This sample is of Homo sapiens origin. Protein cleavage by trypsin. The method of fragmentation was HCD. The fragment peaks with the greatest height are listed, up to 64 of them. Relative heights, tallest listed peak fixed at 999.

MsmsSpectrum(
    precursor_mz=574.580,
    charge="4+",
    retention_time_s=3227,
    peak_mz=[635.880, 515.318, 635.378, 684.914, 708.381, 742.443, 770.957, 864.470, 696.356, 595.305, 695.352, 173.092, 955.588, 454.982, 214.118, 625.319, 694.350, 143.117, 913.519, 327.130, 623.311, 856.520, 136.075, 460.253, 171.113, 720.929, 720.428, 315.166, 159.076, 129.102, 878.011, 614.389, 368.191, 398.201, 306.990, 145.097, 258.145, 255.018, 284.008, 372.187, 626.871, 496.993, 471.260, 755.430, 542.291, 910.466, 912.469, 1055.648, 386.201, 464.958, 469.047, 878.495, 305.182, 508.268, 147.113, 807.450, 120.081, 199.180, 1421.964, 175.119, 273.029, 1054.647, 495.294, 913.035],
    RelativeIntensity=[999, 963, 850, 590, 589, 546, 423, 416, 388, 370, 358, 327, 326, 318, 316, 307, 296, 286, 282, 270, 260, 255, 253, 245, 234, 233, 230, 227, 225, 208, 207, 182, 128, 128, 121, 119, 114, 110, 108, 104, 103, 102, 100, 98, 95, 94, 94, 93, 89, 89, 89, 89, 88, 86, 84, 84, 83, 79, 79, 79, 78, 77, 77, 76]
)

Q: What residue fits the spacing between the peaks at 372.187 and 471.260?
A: gap=99.073; residue=valine (V); residue mass=99.068

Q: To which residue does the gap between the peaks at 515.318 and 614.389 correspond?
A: Difference 99.071, in line with valine (V) (residue mass 99.068).

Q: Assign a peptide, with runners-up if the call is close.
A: GGVSAVAGGVTAVGSAVVNKVPLTGK
Estimated confidence: 99%

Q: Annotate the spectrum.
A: y1-18 = 129.10, y1 = 147.11, b3 = 214.12, internal-VSA = 258.15, y3 = 305.18, internal-GVSA = 315.17, b5 = 372.19, b6 = 471.26, y5 = 515.32, b7 = 542.29, y6 = 614.39, y13-17^2 = 626.87, y13^2 = 635.38, y13^2+i = 635.88, y14^2 = 684.91, y15^2 = 720.43, y15^2+i = 720.93, y16^2 = 770.96, y8 = 856.52, y20^2 = 913.04, y9 = 955.59, y10 = 1054.65, y10+i = 1055.65

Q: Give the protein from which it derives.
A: Transmembrane protein 263 (TMEM263, Q8WUH6), residues 85 to 110.

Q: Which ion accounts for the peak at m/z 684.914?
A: Peak at m/z 684.914, assigned y14^2: the last 14 residues (VGSAVVNKVPLTGK), charge 2+.

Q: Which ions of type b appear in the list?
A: b3, b5, b6 and b7.

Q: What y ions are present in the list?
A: y1, y3, y5, y6, y8, y9, y10, y13, y14, y15, y16 and y20.